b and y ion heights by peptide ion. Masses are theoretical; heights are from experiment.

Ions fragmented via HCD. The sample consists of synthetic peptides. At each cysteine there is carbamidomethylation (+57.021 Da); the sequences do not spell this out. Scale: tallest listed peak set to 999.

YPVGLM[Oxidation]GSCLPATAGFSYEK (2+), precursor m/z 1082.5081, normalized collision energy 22
147.113 65 y1
261.123 50 b2
276.155 70 y2
360.192 134 b3
417.213 57 b4
439.219 140 y3
526.251 188 y4
530.297 160 b5
673.319 47 y5
677.333 274 b6
730.341 299 y6
801.378 140 y7
902.425 195 y8
902.916 303 y17++
952.450 403 y18++
981.417 70 b9
1000.976 307 y19++
1070.515 999 y10
1094.501 665 b10
1183.599 66 y11
1262.591 142 b12
1343.630 144 y12
1363.638 59 b13
1434.676 159 b14
1487.683 371 y14
1634.719 174 y15
1804.824 306 y17
1903.893 67 y18

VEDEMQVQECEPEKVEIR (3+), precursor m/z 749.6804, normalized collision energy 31
175.119 246 y1
229.118 800 b2
288.203 599 y2
344.145 446 b3
417.246 284 y3
435.756 167 y7++
473.188 235 b4
500.277 23 y8++
516.314 251 y4
580.292 172 y9++
644.409 213 y5
644.814 243 y10++
708.843 525 y11++
732.287 98 b6
758.377 713 y12++
773.452 51 y6
822.406 415 y13++
831.355 29 b7
870.504 999 y7
887.927 459 y14++
952.448 177 y15++
999.547 238 y8
1009.962 653 y16++
1074.483 256 y17++
1159.578 430 y9
1288.620 390 y10
1416.679 357 y11
1515.747 185 y12
1643.806 22 y13

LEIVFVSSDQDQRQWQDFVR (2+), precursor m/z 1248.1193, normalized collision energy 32
175.119 313 y1
243.134 188 b2
274.187 39 y2
356.218 198 b3
421.256 999 y3
455.286 108 b4
536.283 80 y4
602.355 140 b5
664.341 45 y5
689.337 12 y10++
701.423 109 b6
753.366 858 y11++
788.455 13 b7
810.879 43 y12++
850.421 71 y6
854.395 18 y13++
897.911 42 y14++
947.446 31 y15++
978.479 80 y7
990.514 42 b9
1020.980 20 y16++
1070.514 17 y17++
1127.056 122 y18++
1233.600 153 b11
1262.639 334 y9
1361.658 18 b12
1505.724 40 y11

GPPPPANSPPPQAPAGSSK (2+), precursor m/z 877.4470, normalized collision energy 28
147.113 38 y1
155.081 368 b2
234.145 26 y2
252.134 225 b3
349.187 127 b4
378.198 38 y4
517.277 72 b6
546.288 265 y6
617.325 76 y7
631.320 41 b7
703.357 43 y15++
718.352 115 b8
745.384 26 y8
751.884 207 y16++
800.410 999 y17++
815.405 30 b9
842.437 53 y9
848.936 49 y18++
939.489 84 y10
1036.542 388 y11
1123.574 105 y12
1137.569 35 b12
1208.606 81 b13
1237.617 58 y13
1405.707 149 y15
1502.760 251 y16
1599.812 120 y17

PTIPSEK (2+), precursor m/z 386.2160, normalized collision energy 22
147.113 121 y1
199.108 401 b2
276.155 35 y2
287.166 5 y5++
312.192 123 b3
363.187 38 y3
409.245 11 b4
460.240 999 y4
496.277 13 b5
573.324 630 y5
625.319 53 b6
674.372 767 y6

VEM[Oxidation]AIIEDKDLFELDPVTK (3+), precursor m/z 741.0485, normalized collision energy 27
147.113 140 y1
229.118 266 b2
248.160 133 y2
376.154 94 b3
444.282 644 y4
447.191 87 b4
474.755 85 y8++
559.309 256 y5
672.393 228 y6
710.372 278 y12++
774.893 273 y13++
801.435 325 y7
831.435 999 y14++
887.977 448 y15++
923.496 393 y16++
948.504 314 y8
997.014 379 y17++
1176.615 94 y10
1273.634 91 b11